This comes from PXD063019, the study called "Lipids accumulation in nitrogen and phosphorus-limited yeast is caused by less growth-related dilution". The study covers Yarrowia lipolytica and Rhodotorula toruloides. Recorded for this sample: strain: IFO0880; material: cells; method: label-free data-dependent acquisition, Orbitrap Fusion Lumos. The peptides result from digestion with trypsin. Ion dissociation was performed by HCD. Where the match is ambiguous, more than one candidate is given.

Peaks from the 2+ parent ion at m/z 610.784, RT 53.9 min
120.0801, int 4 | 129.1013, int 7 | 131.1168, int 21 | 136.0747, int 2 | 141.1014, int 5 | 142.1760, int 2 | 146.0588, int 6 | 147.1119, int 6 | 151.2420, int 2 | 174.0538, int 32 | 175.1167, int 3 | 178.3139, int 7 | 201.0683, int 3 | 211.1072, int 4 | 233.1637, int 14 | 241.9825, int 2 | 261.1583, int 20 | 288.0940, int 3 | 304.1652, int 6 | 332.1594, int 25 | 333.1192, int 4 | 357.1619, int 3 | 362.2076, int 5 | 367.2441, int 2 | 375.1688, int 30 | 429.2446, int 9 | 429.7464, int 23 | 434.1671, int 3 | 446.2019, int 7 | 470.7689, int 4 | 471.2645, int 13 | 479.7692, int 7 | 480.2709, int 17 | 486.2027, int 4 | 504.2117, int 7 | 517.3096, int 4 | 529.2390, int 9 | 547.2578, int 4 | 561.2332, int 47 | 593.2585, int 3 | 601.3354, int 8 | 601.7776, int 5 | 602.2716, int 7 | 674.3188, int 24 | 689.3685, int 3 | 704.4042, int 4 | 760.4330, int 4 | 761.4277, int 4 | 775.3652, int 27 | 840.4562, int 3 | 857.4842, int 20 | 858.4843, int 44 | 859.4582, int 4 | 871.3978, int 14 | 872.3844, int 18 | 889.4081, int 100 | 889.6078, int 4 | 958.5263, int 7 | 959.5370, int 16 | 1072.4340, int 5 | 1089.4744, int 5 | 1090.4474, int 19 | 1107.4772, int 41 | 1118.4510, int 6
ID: LW[+31.9898]NTLGEC[+125.0477]K, probability 0.90
Order not shown by the fragments: none
Fragment assignments:
y(7) 889.4081
y(4) 561.2332
y(8) 1107.4772
y(2) 375.1688
y(6) 775.3652
b(2) 332.1594
y(5) 674.3188
y(8)-NH3 1090.4474
y(7)-NH3 872.3844
y(7)-H2O 871.3978
b(4)-H2O 529.2390
prec-NH3^2 602.2716
b(3) 446.2019
y(1)-H2O 129.1013
y(3) 504.2117
y(1) 147.1119
a(2) 304.1652
y(8)-H2O 1089.4744
prec-H2O^2 601.7776
y(3)-H2O 486.2027
internal W[+31.9898]N 333.1192
internal W[+31.9898]NT 434.1671